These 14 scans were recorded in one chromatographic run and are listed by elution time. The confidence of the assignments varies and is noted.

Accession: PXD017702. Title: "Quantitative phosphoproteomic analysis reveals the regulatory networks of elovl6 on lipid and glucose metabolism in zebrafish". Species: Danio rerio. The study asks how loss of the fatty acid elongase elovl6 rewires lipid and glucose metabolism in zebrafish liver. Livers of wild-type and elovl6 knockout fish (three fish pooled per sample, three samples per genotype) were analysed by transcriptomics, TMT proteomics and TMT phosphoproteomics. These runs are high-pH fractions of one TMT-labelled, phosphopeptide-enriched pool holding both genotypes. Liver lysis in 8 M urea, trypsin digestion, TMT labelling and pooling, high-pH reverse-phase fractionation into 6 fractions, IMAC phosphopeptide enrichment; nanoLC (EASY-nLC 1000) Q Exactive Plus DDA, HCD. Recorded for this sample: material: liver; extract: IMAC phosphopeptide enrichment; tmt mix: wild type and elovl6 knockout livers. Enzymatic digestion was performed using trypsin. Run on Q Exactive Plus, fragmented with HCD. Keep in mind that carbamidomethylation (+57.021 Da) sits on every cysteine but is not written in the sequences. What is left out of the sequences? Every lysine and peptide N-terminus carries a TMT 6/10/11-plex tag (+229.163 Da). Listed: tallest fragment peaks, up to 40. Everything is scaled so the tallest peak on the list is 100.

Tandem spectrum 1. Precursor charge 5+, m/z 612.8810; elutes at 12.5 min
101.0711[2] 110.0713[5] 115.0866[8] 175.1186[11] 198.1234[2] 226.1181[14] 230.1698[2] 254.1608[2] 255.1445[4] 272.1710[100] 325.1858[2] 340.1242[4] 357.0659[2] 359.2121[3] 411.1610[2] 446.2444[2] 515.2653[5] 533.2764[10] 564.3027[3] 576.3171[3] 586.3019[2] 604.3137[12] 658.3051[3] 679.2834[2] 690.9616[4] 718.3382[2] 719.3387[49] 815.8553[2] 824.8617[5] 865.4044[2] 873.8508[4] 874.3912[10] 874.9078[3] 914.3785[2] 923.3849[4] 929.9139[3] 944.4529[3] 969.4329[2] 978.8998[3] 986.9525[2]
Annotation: 101.0711 is imm. Q, 110.0713 is imm. H, 175.1186 is y1, 198.1234 is int. PQ-CO, 226.1181 is int. PQ, 230.1698 is cleaved tag, 254.1608 is y2-H2O, 255.1445 is y2-NH3, 272.1710 is y2, 325.1858 is int. PQV, 340.1242 is int. HSD, 359.2121 is b1, 411.1610 is int. AHSD, 446.2444 is b2, 515.2653 is b3-H2O, 533.2764 is b3, 576.3171 is a4, 586.3019 is b4-H2O, 604.3137 is b4, 719.3387 is b5, 944.4529 is b7
Call: ESSADPQVTQTHTHS(+79.97)PQTHAHSDPR
Probability correct: 0.45
Competing matches: ESSADPQVTQTHTHSPQTHAHS(+79.97)DPR (0.20); ESSADPQVTQTHTHSPQT(+79.97)HAHSDPR (0.10); ESSADPQVTQTHT(+79.97)HSPQTHAHSDPR (0.05)
The site of the modification is ambiguous.
Neutral mass: 3059.369 Da

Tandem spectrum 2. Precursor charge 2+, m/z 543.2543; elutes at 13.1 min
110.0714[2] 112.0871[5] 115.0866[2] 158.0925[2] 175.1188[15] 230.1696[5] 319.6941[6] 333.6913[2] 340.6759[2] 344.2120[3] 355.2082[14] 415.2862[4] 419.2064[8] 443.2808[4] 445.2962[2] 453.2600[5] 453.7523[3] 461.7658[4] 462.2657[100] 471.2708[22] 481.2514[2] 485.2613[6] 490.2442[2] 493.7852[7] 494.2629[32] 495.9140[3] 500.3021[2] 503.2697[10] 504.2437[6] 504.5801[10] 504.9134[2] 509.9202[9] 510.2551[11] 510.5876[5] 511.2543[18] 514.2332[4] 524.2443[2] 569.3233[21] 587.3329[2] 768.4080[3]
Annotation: 112.0871 is imm. R-NH3, 158.0925 is y1-NH3, 175.1188 is y1, 230.1696 is cleaved tag, 344.2120 is b1, 355.2082 is y3-CH4SO, 415.2862 is a2, 419.2064 is y3, 443.2808 is b2, 494.2629 is p-H3PO4++, 500.3021 is b3, 511.2543 is p-CH4SO++, 569.3233 is b4-H3PO4
Call: NVGS(+79.97)PM(+15.99)R
Probability correct: 0.98
Modified residues: phosphorylation on S4 and oxidation on M6; Elemental formula: C38[13C]4H74N12[15N]O16PS; Intensity explained: 36%; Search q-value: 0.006; From protein: Myoneurin (mynn, Q7ZVR6); Neutral mass: 1084.494 Da

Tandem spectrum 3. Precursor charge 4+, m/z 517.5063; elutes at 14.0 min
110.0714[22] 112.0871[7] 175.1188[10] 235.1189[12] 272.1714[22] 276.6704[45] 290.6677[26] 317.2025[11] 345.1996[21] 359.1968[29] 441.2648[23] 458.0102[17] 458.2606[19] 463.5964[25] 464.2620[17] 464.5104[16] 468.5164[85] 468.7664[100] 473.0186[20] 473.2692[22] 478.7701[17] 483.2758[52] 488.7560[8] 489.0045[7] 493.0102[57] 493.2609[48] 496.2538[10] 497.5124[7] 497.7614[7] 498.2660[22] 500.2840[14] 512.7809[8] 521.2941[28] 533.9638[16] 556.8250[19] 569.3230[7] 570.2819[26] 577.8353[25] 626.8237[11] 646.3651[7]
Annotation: 110.0714 is imm. H, 112.0871 is imm. R-NH3, 175.1188 is y1, 272.1714 is y2, 317.2025 is b1, 359.1968 is b5-H3PO4++, 483.2758 is b3-H3PO4, 493.0102 is p-H3PO4++++, 493.2609 is p-H3PO4++++ isotope, 496.2538 is y12+++, 512.7809 is b8-H3PO4++, 521.2941 is y9-H3PO4++, 570.2819 is y9++, 577.8353 is y10-H3PO4++, 626.8237 is y10++, 646.3651 is y11-H3PO4++
Call: SPS(+79.97)PHLHGRPPRS(+79.97)PR
Probability correct: 0.95
Modified residues: phosphorylation on S3 and phosphorylation on S13; Elemental formula: C80[13C]4H138N29[15N]O27P2; Intensity explained: 39%; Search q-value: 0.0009; From protein: Rhotekin isoform X1 (rtkna, A0A8M2BCU1); Neutral mass: 2065.996 Da

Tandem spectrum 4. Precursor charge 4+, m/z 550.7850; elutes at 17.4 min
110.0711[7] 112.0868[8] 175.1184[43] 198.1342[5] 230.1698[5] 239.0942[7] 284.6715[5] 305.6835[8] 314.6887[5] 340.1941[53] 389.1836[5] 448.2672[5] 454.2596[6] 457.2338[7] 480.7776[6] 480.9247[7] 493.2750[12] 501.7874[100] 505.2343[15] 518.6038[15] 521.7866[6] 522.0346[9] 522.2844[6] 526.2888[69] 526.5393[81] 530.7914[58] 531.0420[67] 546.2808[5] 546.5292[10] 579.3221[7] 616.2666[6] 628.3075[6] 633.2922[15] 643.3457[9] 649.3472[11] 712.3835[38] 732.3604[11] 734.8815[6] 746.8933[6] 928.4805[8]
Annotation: 110.0711 is imm. H, 112.0868 is imm. R-NH3, 175.1184 is y1, 230.1698 is cleaved tag, 305.6835 is b3++, 340.1941 is b4-H3PO4++, 389.1836 is b4++, 454.2596 is b2, 457.2338 is b9+++, 505.2343 is y4, 526.2888 is p-H3PO4++++, 526.5393 is p-H3PO4++++ isotope, 546.2808 is p-H2O++++, 546.5292 is p-NH3++++, 616.2666 is y5-NH3, 628.3075 is b8-NH3++, 633.2922 is y5, 712.3835 is y12++, 732.3604 is y6, 734.8815 is b10++, 746.8933 is y13-H3PO4++, 928.4805 is y8
Call: SHRS(+79.97)PERLPVVQNTDR
Probability correct: 0.99
Modified residues: phosphorylation on S4; Elemental formula: C86[13C]4H152N30[15N]O31P; Intensity explained: 55%; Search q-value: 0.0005; From protein: Serine/threonine-protein kinase PRP4 homolog (prpf4ba, B0V1K6); Neutral mass: 2199.111 Da

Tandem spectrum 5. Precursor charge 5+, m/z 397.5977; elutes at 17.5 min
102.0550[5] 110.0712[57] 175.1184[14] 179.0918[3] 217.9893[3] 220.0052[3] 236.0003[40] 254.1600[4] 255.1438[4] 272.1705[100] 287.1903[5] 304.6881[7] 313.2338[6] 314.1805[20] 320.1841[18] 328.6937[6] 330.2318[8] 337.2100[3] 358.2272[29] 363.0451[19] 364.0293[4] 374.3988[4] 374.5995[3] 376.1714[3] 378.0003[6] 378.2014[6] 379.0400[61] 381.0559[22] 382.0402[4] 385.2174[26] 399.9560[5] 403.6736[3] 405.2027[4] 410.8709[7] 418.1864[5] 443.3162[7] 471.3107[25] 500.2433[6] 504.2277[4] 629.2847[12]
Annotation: 102.0550 is imm. E, 110.0712 is imm. H, 175.1184 is y1, 254.1600 is y2-H2O, 255.1438 is y2-NH3, 272.1705 is y2, 287.1903 is b1, 304.6881 is b4++, 320.1841 is y5-NH3++, 328.6937 is y5++, 330.2318 is a2, 358.2272 is b2, 378.0003 is p-H3PO4^5, 378.2014 is p-H3PO4^5 isotope, 385.2174 is int. DLR, 443.3162 is a3, 471.3107 is b3, 500.2433 is int. DLRD
Call: GALHTAS(+79.97)HEDLRDPR
Probability correct: 0.60
Competing matches: GALHT(+79.97)ASHEDLRDPR (0.35)
The site of the modification is ambiguous.
From protein: Liprin-alpha-1 isoform X1 (ppfia1, A0AC58HS31); Neutral mass: 1982.952 Da

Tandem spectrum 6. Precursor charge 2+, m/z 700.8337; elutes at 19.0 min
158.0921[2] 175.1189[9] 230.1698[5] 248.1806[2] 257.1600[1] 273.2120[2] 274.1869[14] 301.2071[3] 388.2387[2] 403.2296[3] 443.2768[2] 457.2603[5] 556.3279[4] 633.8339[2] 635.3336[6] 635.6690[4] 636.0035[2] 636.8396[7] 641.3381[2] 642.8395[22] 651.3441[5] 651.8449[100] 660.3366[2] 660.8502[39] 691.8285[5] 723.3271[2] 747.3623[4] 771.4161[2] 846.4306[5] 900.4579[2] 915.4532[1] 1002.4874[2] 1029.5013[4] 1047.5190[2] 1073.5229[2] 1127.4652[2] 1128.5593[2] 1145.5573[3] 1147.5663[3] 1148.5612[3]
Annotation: 158.0921 is y1-NH3, 175.1189 is y1, 230.1698 is cleaved tag, 257.1600 is y2-NH3, 273.2120 is a1, 274.1869 is y2, 301.2071 is b1, 388.2387 is b2, 403.2296 is y3, 457.2603 is b3-H3PO4, 556.3279 is b4-H3PO4, 651.8449 is p-H3PO4++, 660.3366 is y6, 691.8285 is p-H2O++, 723.3271 is b5-H2O, 747.3623 is y7, 771.4161 is b7-H3PO4, 846.4306 is y8, 900.4579 is b8-H3PO4, 915.4532 is y9-H3PO4, 1002.4874 is y10-H3PO4, 1029.5013 is b9-H3PO4
Call: ASS(+79.97)VSGAEEVR
Probability correct: 0.98
Modified residues: phosphorylation on S3; Elemental formula: C51[13C]4H95N15[15N]O24P; Intensity explained: 62%; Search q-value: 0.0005; From protein: Transmembrane protein 47 (tmem47, Q6PFT6); Neutral mass: 1399.653 Da

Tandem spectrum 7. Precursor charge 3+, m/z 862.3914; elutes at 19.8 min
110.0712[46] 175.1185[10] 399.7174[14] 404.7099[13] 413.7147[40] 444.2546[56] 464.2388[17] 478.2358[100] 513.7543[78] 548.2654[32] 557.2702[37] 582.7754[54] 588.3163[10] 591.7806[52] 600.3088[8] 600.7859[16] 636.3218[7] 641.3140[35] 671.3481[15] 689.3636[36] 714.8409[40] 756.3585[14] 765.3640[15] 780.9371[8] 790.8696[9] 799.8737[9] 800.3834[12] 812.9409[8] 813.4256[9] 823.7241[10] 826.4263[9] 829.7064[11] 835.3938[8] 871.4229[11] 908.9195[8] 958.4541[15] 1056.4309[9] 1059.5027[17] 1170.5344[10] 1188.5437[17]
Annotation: 110.0712 is imm. H, 175.1185 is y1, 404.7099 is b6-H2O++, 413.7147 is b6++, 444.2546 is y4, 478.2358 is b7++, 513.7543 is b8++, 548.2654 is b9-H2O++, 557.2702 is b9++, 588.3163 is b4, 591.7806 is b10-H2O++, 600.3088 is y6-H3PO4, 600.7859 is b10++, 641.3140 is b11-H2O++, 671.3481 is b5-H2O, 689.3636 is b5, 714.8409 is b12++, 756.3585 is b13-H2O++, 765.3640 is b13++, 799.8737 is b14-H2O++, 800.3834 is y8-H3PO4, 826.4263 is b6, 835.3938 is b15-H2O++, 871.4229 is y9-H3PO4, 908.9195 is b16++, 958.4541 is y10-H3PO4, 1056.4309 is y10, 1059.5027 is y11-H3PO4, 1188.5437 is y12-H3PO4
Call: EASATHEASSVETSAEASS(+79.97)PATR
Probability correct: 0.85
Competing matches: EASATHEASSVETSAEAS(+79.97)SPATR (0.10)
The site of the modification is ambiguous.
Modified residues: phosphorylation on S19; Elemental formula: C98[13C]4H167N29[15N]O46P; Intensity explained: 83%; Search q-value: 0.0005; From protein: Zinc finger protein 574 isoform X2 (znf574, A0AC58HHH1); Neutral mass: 2584.152 Da

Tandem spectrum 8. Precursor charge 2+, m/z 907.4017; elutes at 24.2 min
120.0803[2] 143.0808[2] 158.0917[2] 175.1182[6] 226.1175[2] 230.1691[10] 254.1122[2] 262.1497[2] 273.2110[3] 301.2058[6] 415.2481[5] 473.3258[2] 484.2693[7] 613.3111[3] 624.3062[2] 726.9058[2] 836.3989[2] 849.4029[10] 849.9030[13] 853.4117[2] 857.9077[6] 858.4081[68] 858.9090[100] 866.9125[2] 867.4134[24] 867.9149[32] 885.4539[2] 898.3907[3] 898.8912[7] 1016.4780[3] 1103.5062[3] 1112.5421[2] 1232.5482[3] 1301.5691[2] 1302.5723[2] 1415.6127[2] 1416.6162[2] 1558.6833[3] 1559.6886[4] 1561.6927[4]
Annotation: 120.0803 is imm. F, 158.0917 is y1-NH3, 175.1182 is y1, 230.1691 is cleaved tag, 262.1497 is y2, 273.2110 is a1, 301.2058 is b1, 415.2481 is b2, 484.2693 is b3-H3PO4, 613.3111 is b4-H3PO4, 624.3062 is y5, 853.4117 is y7, 858.4081 is p-H3PO4++, 858.9090 is p-H3PO4++ isotope, 898.3907 is p-H2O++, 898.8912 is p-NH3++, 1016.4780 is y8, 1103.5062 is y9, 1232.5482 is y10, 1301.5691 is y11-H3PO4, 1302.5723 is y11-H3PO4 isotope, 1415.6127 is y12-H3PO4, 1416.6162 is y12-H3PO4 isotope
Call: ANS(+79.97)ESYTQSFQSR
Probability correct: 0.99
Modified residues: phosphorylation on S3; Elemental formula: C70[13C]4H114N20[15N]O30P; Intensity explained: 68%; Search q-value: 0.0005; From protein: Phosphatidylinositol 4-kinase type 2-alpha (pi4k2a, Q6PE18); Neutral mass: 1812.789 Da

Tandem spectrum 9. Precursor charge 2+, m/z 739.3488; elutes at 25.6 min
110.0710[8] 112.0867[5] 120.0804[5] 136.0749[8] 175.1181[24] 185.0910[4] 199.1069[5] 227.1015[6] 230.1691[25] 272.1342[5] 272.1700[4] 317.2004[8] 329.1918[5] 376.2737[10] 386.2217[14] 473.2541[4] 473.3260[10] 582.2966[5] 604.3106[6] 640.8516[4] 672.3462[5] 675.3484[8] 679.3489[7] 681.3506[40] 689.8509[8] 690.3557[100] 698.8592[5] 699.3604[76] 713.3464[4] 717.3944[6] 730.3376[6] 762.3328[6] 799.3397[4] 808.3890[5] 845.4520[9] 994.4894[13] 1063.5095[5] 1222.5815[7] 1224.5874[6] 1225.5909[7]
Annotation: 112.0867 is imm. R-NH3, 120.0804 is imm. F, 175.1181 is y1, 230.1691 is cleaved tag, 272.1342 is y2-NH3, 317.2004 is b1, 386.2217 is b2-H3PO4, 473.2541 is b3-H3PO4, 679.3489 is y6, 690.3557 is p-H3PO4++, 730.3376 is p-H2O++, 799.3397 is b5, 808.3890 is y7, 994.4894 is y9, 1063.5095 is y10-H3PO4
Call: SS(+79.97)SVEFTAANR
Probability correct: 0.98
Modified residues: phosphorylation on S2; Elemental formula: C56[13C]4H98N16[15N]O24P; Intensity explained: 47%; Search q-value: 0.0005; Neutral mass: 1476.683 Da

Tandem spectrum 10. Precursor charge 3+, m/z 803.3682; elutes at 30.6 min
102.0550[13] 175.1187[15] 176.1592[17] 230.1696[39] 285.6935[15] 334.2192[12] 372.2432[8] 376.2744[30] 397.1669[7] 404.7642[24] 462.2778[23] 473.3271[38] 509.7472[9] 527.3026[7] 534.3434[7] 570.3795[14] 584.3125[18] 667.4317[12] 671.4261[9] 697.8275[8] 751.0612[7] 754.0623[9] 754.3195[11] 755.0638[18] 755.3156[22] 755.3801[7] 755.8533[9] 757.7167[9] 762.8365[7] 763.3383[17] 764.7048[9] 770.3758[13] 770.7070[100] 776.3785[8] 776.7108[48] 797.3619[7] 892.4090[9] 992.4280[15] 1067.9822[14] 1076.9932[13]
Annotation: 102.0550 is imm. E, 230.1696 is cleaved tag, 376.2744 is y1, 397.1669 is b1, 404.7642 is y4++, 462.2778 is y5++, 527.3026 is b3-H3PO4, 584.3125 is y7++, 697.8275 is y9-NH3++, 770.7070 is p-H3PO4+++, 797.3619 is p-H2O+++, 892.4090 is y12++
Call: S(+79.97)IDNEEEDEDDIYRK
Probability correct: 0.99
Modified residues: phosphorylation on S1; Elemental formula: C92[13C]8H157N22[15N]2O42P; Intensity explained: 42%; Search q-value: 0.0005; From protein: Sorting nexin-29 (snx29, A0ACD6B5D4); Neutral mass: 2407.083 Da

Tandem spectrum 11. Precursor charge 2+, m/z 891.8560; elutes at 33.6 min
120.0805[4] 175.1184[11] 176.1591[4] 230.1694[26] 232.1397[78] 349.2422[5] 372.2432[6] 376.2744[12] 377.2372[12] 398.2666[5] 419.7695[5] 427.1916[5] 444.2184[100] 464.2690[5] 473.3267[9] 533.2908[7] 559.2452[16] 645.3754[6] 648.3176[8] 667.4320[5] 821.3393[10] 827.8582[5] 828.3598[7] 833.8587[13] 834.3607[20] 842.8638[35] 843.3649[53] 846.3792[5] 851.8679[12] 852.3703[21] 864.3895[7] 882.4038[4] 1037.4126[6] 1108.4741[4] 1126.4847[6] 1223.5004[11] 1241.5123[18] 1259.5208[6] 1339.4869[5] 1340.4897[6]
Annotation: 120.0805 is imm. F, 175.1184 is y1, 230.1694 is cleaved tag, 232.1397 is y2, 349.2422 is a1, 377.2372 is b1, 427.1916 is y4-NH3, 444.2184 is y4, 464.2690 is b2, 533.2908 is b3-H3PO4, 559.2452 is y5, 648.3176 is b4-H3PO4, 821.3393 is y7, 842.8638 is p-H3PO4++, 843.3649 is p-H3PO4++ isotope, 864.3895 is b6-H3PO4, 1037.4126 is y9, 1126.4847 is b8-H3PO4, 1241.5123 is b9-H3PO4, 1339.4869 is b9, 1340.4897 is b9 isotope
Call: FSS(+79.97)DTDFDDPDGR
Probability correct: 0.98
Modified residues: phosphorylation on S3; Elemental formula: C69[13C]4H105N17[15N]O32P; Intensity explained: 73%; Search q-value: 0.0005; From protein: Cohesin subunit SA (stag2b, A0A0R4IZR5); Neutral mass: 1781.697 Da

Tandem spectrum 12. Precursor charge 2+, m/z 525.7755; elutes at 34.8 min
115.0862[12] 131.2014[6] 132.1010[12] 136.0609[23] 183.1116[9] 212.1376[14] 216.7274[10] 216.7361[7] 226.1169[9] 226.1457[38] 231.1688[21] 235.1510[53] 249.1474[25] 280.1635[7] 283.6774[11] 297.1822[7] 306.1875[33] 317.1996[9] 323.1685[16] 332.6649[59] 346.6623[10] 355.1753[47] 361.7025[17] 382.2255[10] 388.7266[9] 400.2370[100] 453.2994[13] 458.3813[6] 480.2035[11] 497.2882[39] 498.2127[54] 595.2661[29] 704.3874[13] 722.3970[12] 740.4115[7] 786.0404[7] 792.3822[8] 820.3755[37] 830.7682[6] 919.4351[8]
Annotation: 132.1010 is y1, 226.1169 is int. PQ, 231.1688 is y2, 317.1996 is b1, 323.1685 is int. PPQ, 400.2370 is b2-H3PO4, 480.2035 is b2-H2O, 497.2882 is b3-H3PO4, 498.2127 is b2, 595.2661 is b3, 722.3970 is b5-H3PO4, 792.3822 is a5, 820.3755 is b5, 919.4351 is b6
Call: ST(+79.97)PPQVL
Probability correct: 0.98
Modified residues: phosphorylation on T2; Elemental formula: C41[13C]4H77N9[15N]O16P; Intensity explained: 44%; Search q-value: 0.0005; From protein: WW domain-containing oxidoreductase (wwox, Q803A8); Neutral mass: 1049.536 Da

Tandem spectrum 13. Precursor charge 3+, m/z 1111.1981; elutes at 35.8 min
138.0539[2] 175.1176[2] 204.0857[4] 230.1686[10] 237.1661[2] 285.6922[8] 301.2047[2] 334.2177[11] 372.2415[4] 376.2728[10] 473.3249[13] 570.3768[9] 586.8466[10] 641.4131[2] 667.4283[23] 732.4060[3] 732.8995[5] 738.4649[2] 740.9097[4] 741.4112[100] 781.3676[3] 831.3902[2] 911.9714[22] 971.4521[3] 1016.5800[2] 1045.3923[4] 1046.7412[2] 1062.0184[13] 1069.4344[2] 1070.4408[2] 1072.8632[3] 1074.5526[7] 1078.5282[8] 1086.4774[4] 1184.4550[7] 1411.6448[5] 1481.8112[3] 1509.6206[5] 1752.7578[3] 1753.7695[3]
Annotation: 230.1686 is cleaved tag, 376.2728 is y1, 586.8466 is y10++, 732.4060 is y6-NH3, 732.8995 is y13-NH3++, 741.4112 is y13++, 911.9714 is y16++, 971.4521 is b7-H3PO4, 1016.5800 is y9, 1069.4344 is b7, 1070.4408 is b7 isotope, 1074.5526 is y19++, 1078.5282 is p-H3PO4+++, 1086.4774 is b8-H3PO4, 1184.4550 is b8, 1411.6448 is b11-H3PO4, 1481.8112 is y13, 1509.6206 is b11, 1752.7578 is b14-H3PO4, 1753.7695 is b14-H3PO4 isotope
Call: S(+79.97)SQNLDDDPLDPEDPPDRPVASTGGAK
Probability correct: 0.55
Competing matches: SS(+79.97)QNLDDDPLDPEDPPDRPVASTGGAK (0.30)
The site of the modification is ambiguous.
From protein: phosphatidate phosphatase (lpin2, A0A8M2BAN1); Neutral mass: 3330.572 Da

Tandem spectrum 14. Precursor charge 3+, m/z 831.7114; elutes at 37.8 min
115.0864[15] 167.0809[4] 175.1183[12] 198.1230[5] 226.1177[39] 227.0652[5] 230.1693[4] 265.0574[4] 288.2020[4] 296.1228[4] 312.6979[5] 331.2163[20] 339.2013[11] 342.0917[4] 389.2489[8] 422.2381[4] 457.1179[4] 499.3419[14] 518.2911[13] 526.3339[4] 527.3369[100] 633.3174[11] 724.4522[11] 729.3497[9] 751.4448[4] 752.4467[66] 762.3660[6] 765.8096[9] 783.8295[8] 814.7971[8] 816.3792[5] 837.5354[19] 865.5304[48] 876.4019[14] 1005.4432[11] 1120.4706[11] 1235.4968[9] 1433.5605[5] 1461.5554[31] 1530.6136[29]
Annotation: 175.1183 is y1, 198.1230 is int. PQ-CO, 226.1177 is int. PQ, 230.1693 is cleaved tag, 265.0574 is int. PS(+79.97), 288.2020 is y2, 331.2163 is b1, 339.2013 is int. PQL, 389.2489 is y3, 422.2381 is int. PVPQ, 499.3419 is a3, 518.2911 is y4, 527.3369 is b3, 633.3174 is y5, 724.4522 is a5, 752.4467 is b5, 762.3660 is y6, 765.8096 is y13-H3PO4++, 814.7971 is y13++, 837.5354 is a6, 865.5304 is b6, 876.4019 is y7, 1005.4432 is y8, 1120.4706 is y9, 1235.4968 is y10, 1433.5605 is y12-H3PO4, 1530.6136 is y13-H3PO4
Call: TPVPQLPS(+79.97)EDDENEDETLR
Probability correct: 0.99
Modified residues: phosphorylation on S8; Elemental formula: C98[13C]4H163N25[15N]O44P; Intensity explained: 83%; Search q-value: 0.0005; From protein: Ephexin-1 isoform X1 (ngef, E7FDB4); Neutral mass: 2492.112 Da